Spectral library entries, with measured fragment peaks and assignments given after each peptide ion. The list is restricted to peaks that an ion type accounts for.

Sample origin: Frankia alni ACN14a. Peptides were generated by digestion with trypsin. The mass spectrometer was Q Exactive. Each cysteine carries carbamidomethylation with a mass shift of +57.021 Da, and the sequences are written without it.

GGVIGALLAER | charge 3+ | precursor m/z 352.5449
86.097 100 imm. L/I
87.056 3 a2
115.051 3 b2
157.134 3 int. AL-CO
158.093 5 y1-NH3
171.113 6 int. IG
173.093 4 int. AE-CO
175.119 30 y1
185.128 4 int. AL
186.123 3 a3
201.088 4 int. AE
214.119 6 b3
242.150 9 int. IGA
244.645 3 y4++
287.134 3 y2-NH3
304.161 11 y2
358.170 3 y3-NH3
375.199 62 y3
427.266 11 a6
437.248 2 b6-H2O
455.262 9 b6
488.283 34 y4
601.368 5 y5
672.402 2 y6
729.425 11 y7
Confidence: high, 99%

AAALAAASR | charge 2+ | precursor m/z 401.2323
86.097 38 imm. L/I
115.087 44 a2
143.082 69 b2
157.134 30 int. AL-CO
158.093 5 y1-NH3
175.119 22 y1
185.129 19 int. AL
214.119 62 b3
245.124 6 y2-NH3
256.165 9 int. AAL
262.152 3 y2
294.678 3 y6++
299.207 9 a4
327.202 9 b4
333.188 13 y3
404.225 41 y4
475.262 100 y5
588.346 27 y6
659.383 21 y7
Confidence: high, 99%

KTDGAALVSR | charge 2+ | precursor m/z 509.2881
72.081 3 imm. V
84.081 100 imm. K-NH3
86.097 3 imm. L/I
101.108 10 a1
158.092 2 y1-NH3
175.119 14 y1
185.128 5 int. AL
212.139 4 b2-H2O
213.123 3 b2-NH3
230.150 5 b2
245.124 3 y2-NH3
262.152 4 y2
345.178 6 b3
361.219 4 y3
474.305 6 y4
500.284 12 parent-H2O++
500.779 15 parent-NH3++
545.342 12 y5
616.377 6 y6
673.400 44 y7
771.402 3 y8-NH3
788.427 47 y8
871.463 7 y9-H2O
889.475 57 y9
Confidence: high, 99%

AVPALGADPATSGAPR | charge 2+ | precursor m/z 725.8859
141.102 19 int. PA-CO
143.118 9 a2
157.133 5 int. AL-CO
169.097 53 int. PA
171.113 6 b2
175.119 7 y1
185.128 4 int. AL
226.119 4 int. GAP
268.165 5 b3
272.171 6 y2
282.181 21 int. PAL
339.203 10 b4
357.177 10 int. LGAD
400.229 3 y4
410.240 7 int. PALGA
487.261 4 y5
525.268 25 int. PALGAD
556.788 6 y12++
588.310 4 y6
640.834 38 y14++
756.400 100 y8
871.428 20 y9
942.462 12 y10
999.486 52 y11
1112.571 22 y12
1183.607 9 y13
1280.657 8 y14
Confidence: high, 99%